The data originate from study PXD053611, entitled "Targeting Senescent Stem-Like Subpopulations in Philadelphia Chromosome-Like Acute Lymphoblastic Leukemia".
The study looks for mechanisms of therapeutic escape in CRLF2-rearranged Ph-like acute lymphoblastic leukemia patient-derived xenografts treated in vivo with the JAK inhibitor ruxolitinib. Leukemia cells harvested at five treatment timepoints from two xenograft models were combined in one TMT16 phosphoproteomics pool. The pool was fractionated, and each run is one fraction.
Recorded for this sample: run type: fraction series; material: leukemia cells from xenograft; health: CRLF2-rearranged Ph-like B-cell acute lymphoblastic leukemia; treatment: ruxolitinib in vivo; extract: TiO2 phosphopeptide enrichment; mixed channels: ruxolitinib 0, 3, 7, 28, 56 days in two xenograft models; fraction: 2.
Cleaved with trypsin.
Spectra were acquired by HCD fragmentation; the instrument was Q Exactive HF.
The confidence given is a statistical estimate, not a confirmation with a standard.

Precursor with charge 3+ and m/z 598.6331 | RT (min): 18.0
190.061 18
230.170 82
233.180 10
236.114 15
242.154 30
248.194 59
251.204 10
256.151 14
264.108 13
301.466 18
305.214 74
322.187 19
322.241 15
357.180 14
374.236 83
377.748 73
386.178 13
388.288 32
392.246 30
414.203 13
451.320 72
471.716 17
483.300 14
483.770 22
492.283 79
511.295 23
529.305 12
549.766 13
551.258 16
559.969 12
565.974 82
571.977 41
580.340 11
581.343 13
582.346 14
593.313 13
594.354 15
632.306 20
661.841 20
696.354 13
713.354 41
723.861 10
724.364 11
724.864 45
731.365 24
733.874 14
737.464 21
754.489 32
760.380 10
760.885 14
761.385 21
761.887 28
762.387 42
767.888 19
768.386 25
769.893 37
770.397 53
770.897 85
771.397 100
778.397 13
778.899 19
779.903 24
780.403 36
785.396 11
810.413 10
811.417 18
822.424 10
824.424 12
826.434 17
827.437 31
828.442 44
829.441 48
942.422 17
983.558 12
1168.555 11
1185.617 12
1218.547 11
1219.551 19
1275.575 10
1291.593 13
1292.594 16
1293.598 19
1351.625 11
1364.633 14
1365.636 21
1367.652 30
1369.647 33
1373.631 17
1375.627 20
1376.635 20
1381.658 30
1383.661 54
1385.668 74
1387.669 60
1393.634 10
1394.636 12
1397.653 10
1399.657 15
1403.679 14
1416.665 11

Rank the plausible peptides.
[TMTpro]-S[Phospho]HSDNDRFK[TMTpro] [95%]

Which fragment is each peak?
{"b2-H3PO4^2": 256.15, "cleaved tag": 305.21, "b4-H3PO4^2": 357.18, "y3^2": 377.75, "int(NDR)": 386.18, "b5-H3PO4^2": 414.20, "y1": 451.32, "b6-H3PO4^2": 471.72, "y5-NH3^2": 483.77, "y5^2": 492.28, "b2-H3PO4": 511.30, "b7-H3PO4^2": 549.77, "parent-H3PO4^3": 565.97, "y7^2": 593.31, "y8^2": 661.84, "b4-H3PO4": 713.35, "y3-NH3": 737.46, "y3": 754.49, "b6-H3PO4": 942.42, "y5": 983.56, "y7": 1185.62}

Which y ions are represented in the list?
y1, y3, y5, y7 and y8.

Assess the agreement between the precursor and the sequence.
Calculation gives m/z 598.6324, hence an error of +1.1 ppm.